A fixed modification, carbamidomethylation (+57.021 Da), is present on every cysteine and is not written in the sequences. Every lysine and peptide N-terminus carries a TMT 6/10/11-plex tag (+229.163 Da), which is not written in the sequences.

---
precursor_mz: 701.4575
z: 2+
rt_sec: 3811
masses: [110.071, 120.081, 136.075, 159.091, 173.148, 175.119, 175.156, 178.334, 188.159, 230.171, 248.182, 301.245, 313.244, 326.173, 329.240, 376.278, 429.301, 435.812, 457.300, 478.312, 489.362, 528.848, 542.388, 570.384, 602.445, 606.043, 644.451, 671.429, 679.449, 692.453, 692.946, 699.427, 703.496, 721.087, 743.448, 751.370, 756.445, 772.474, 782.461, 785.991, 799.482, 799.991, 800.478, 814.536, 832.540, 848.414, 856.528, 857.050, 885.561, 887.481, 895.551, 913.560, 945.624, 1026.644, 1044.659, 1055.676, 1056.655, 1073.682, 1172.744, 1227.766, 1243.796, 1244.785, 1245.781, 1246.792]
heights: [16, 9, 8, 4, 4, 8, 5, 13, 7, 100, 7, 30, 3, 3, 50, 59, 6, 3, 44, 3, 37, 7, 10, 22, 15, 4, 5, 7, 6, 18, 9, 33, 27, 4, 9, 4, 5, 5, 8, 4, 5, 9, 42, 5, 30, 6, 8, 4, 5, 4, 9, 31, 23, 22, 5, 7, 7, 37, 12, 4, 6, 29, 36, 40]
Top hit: VQLETIIK
P(correct): 99%
PTMs: only the fixed ones
Elemental formula: C59[13C]8H118N12[15N]2O17
Monoisotopic mass: 1400.9008 Da
Matched intensity: 68%
From protein: Epidermal growth factor receptor substrate 15-like 1 (EPS15L1, Q9UBC2)
Species: Homo sapiens
Precursor neutral mass: 1400.900 Da
Stretches of unproven order: none
What each peak is:
tag ion	230.17
a1	301.25
b1	329.24
y1	376.28
a2	429.30
b2	457.30
y2	489.36
a3	542.39
b3	570.38
y3	602.45
a4	671.43
parent-H2O^2	692.45
parent-NH3^2	692.95
b4	699.43
y4	703.50
b5-H2O	782.46
b5	800.48
y5	832.54
a6	885.56
b6-H2O	895.55
b6	913.56
y6	945.62
b7	1026.64
y7-H2O	1055.68
y7-NH3	1056.66
y7	1073.68

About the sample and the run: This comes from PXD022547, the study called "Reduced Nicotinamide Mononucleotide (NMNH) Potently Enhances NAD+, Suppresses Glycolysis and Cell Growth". The biological source of the sample is Homo sapiens. Recorded for this sample: material: cultured cells. Digested with trypsin. Instrument: Orbitrap Fusion Lumos; fragmentation: HCD.